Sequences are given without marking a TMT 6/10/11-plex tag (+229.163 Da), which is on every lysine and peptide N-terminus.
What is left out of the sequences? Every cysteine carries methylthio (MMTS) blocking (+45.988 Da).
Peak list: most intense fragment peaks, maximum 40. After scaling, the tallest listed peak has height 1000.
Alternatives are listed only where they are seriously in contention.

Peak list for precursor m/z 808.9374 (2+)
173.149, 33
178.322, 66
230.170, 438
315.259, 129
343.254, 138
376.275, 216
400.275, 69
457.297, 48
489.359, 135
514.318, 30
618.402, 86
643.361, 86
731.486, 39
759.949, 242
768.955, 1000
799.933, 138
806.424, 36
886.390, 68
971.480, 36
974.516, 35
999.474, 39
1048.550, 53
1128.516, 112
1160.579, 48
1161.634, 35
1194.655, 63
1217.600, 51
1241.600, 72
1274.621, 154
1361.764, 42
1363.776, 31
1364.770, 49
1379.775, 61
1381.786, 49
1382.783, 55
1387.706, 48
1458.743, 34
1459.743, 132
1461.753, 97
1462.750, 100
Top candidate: IGGGEY[+79.9663]IELK
Estimated confidence: 99%
Modifications: phosphorylation on Y6
Precursor error: -1.6 ppm
Intensity explained: 55%
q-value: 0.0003
Measured neutral mass: 1615.860 Da
Order not fixed by the main ion series: none
Peak labels: 376.28 -> y1+, 489.36 -> y2+, 618.40 -> y3+, 731.49 -> y4+, 974.52 -> y5+, 1160.58 -> y7+, 1217.60 -> y8+, 1274.62 -> y9+, 343.25 -> b1+, 400.28 -> b2+, 457.30 -> b3+, 514.32 -> b4+, 643.36 -> b5+, 886.39 -> b6+, 999.47 -> b7+, 1128.52 -> b8+, 1241.60 -> b9+, 315.26 -> a1+, 971.48 -> a7+, 759.95 -> prec-H3PO4++, 799.93 -> prec-H2O++, 230.17 -> intact tag

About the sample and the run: Sampled organism(s): Mus musculus. The sample: strain: C57BL/6J; material: quadriceps muscle; extract: TiO2 phosphopeptide enrichment (acetyl-lysine flow-through); sex: female; mixed groups: young, aged, aged + Corylin, pooled reference. The digesting enzyme was trypsin. Which instrument? Orbitrap Fusion Lumos.